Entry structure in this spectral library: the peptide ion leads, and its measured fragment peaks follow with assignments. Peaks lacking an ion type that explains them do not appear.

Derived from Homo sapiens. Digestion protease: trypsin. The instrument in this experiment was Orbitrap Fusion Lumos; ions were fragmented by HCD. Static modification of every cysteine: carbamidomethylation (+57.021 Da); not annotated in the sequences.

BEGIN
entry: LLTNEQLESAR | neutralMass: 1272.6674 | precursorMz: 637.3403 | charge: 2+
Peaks
175.119|44.93 <y1>
199.180|67.04 <a2>
227.174|26.58 <b2>
333.186|25.63 <y3>
462.226|24.32 <y4>
524.251|23.98 <y9++>
571.303|12.67 <b5>
571.791|11.91 <y10-H2O++>
575.309|32.22 <y5>
628.343|49.63 <parent-H2O++>
628.818|66.81 <parent-NH3++>
703.372|28.68 <y6>
832.411|21.82 <y7>
946.467|48.74 <y8>
1047.503|100.00 <y9>
END
Chance of being right: 0.99

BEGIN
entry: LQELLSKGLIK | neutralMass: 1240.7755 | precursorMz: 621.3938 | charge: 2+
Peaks
129.102|100.00 <y1-H2O>
130.086|28.37 <y1-NH3>
147.113|49.45 <y1>
225.122|16.41 <b2-NH3>
242.150|62.74 <b2>
260.197|17.00 <y2>
371.191|26.34 <b3>
556.339|27.87 <y10-NH3++>
564.853|15.25 <y10++>
645.429|21.80 <y6>
758.516|23.48 <y7>
871.596|27.41 <y8>
1000.638|70.61 <y9>
END
Chance of being right: 0.99